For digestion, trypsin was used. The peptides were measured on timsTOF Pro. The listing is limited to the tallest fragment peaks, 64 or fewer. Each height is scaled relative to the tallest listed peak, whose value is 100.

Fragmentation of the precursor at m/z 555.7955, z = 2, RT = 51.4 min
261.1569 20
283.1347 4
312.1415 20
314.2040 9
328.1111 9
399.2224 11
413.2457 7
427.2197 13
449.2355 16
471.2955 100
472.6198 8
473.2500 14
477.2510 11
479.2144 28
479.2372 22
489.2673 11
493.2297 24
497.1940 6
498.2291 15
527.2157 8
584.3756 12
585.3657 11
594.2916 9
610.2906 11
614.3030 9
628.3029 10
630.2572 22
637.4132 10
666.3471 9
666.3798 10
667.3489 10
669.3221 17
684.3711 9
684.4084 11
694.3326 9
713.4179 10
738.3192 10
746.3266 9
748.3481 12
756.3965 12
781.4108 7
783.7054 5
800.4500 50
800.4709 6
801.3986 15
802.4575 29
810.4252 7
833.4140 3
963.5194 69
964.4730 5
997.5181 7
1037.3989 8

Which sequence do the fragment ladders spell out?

The precursor ion (m/z 555.7955, charge 2+) has a neutral mass of 1109.576 Da.

Starting from water plus a proton (19.018), the y series reads from the C-terminus:
y2 261.1569: +242.1391 = maybe E + L/I, or K + N; order not shown
y4 471.2955: +210.1386 = maybe L/I + P; order not shown
y5 584.3756: +113.0801 = L/I
y6 713.4179: +129.0423 = E
y7 800.4500: +87.0321 = S
y8 963.5194: +163.0694 = Y
MH+ exceeds the last y ion by 147.06, corresponding to F

b series | from N-terminus | start H+ (1.007):
b 527.2157: +526.2084 = a stretch that the mass alone does not identify
b 964.4730: +437.2573 = a stretch that the mass alone does not identify
The whole peptide (MH+ - H2O) lies 128.10 above the last b ion, matching K

Across the two ladders, b 964.4730 to the complement of y 261.1569: 114.04 = N

From these steps alone: FYSEL<gap 210.1386>NK. Leu and Ile weigh the same, so both are written L.

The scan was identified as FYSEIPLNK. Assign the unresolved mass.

The gap of 210.1386 is PL, calculated 210.137.
Peptide mass: 1109.576 Da (calculated).

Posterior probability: 0.99
Identified fragments: y2 261.1569; internal SEIP 427.2197; y4 471.2955; y8-H2O++ 473.2500; internal YSEI 493.2297; b4 527.2157; y5 584.3756; y6 713.4179; y7 800.4500; y8 963.5194; b8 964.4730